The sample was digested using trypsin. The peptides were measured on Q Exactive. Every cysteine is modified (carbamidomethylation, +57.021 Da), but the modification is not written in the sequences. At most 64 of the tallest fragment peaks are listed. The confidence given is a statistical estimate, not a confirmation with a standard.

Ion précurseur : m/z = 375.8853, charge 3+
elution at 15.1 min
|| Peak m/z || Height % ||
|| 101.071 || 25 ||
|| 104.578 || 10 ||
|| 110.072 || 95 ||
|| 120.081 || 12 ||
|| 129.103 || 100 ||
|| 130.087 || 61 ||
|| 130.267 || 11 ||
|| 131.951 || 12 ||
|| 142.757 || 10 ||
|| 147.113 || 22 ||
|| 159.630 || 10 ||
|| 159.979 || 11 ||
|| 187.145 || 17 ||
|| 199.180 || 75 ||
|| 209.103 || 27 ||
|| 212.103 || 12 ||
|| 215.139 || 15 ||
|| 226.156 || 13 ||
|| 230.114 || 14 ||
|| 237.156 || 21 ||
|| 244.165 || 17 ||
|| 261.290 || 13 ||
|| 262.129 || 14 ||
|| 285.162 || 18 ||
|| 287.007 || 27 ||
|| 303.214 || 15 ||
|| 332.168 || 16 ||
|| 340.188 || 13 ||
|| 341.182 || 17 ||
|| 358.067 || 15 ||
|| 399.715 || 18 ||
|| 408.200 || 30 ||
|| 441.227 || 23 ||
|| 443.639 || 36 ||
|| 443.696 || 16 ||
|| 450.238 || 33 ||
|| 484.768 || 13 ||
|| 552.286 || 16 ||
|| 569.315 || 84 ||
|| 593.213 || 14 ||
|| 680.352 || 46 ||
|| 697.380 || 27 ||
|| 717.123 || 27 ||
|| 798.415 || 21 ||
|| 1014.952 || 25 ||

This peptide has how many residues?
Peptide length = 9 residues.

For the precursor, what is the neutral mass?
1124.634 Da, which is the difference m/z − 1.00728 multiplied by 3.

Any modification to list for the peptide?
Nope.

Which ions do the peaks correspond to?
{"y1 +K": 147.113, "y2 +R": 303.214, "y4 +HE": 569.315, "y4^2+": 285.162, "y5 +Q": 697.380, "y6 +T": 798.415, "y6^2+": 399.715, "y7^2+ +T": 450.238, "y1-H2O": 129.103, "y1-NH3": 130.087, "y4-NH3": 552.286, "y5-NH3": 680.352, "y5-H2O^2+": 340.188, "a2": 199.180, "int. LT-CO": 187.145, "int. TQ-H2O": 212.103, "int. LT": 215.139, "int. TQ": 230.114, "Q immonium": 101.071, "H immonium": 110.072}

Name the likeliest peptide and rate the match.
LLTTQHERK
Est. probability: 0.99

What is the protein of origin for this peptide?
Oxaloacetate decarboxylase beta chain 1 (oadB, A0A0B7GYH1, Treponema phagedenis), residues 271 to 279.

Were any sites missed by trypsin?
Number missed: 1, directly after R8.

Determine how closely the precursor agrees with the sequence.
The m/z calculates to 375.8840, so the error is +3.4 ppm.